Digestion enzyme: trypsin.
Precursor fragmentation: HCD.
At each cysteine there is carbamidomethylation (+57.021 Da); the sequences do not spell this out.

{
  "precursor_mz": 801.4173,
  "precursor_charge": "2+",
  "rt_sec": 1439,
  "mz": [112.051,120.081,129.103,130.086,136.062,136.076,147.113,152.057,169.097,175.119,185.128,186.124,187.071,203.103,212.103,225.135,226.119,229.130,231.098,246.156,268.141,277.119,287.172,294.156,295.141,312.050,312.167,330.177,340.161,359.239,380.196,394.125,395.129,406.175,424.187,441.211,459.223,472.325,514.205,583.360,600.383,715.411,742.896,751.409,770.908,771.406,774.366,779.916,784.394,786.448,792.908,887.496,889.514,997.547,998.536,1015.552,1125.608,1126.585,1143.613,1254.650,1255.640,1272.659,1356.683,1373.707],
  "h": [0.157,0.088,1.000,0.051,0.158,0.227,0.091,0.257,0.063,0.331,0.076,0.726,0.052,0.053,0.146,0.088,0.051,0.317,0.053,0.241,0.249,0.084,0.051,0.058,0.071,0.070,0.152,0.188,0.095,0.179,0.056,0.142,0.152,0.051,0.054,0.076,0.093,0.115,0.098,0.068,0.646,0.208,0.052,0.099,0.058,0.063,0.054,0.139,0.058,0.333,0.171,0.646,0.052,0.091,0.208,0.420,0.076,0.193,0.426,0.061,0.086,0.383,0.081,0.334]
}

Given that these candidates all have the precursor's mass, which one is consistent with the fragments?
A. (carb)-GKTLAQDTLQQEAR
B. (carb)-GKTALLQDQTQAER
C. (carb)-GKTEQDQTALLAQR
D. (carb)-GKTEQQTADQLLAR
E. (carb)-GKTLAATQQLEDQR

D. Matched b and y fragment ions: 8 for A, 7 for B, 10 for C, 17 for D and 6 for E.

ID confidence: 0.99
Fragment annotation: 887.50 [y(8)] | 600.38 [y(5)] | 1143.61 [y(10)] | 1015.55 [y(9)] | 1272.66 [y(11)] | 1373.71 [y(12)] | 786.45 [y(7)] | 175.12 [y(1)] | 229.13 [b(2)] | 246.16 [y(2)] | 715.41 [y(6)] | 998.54 [y(9)-NH3] | 1126.59 [y(10)-NH3] | 330.18 [b(3)] | 359.24 [y(3)] | 792.91 [p-NH3 2+] | 312.17 [b(3)-H2O] | 212.10 [b(2)-NH3] | 472.33 [y(4)] | 751.41 [y(13) 2+] | 459.22 [b(4)] | 997.55 [y(9)-H2O] | 1255.64 [y(11)-NH3] | 1356.68 [b(12)] | 185.13 [int. LA] | 1125.61 [y(10)-H2O] | 441.21 [b(4)-H2O] | 583.36 [y(5)-NH3] | 1254.65 [y(11)-H2O] | 203.10 [int. TE-CO] | 231.10 [int. TE] | 187.07 [int. AD] | 742.90 [y(13)-NH3 2+]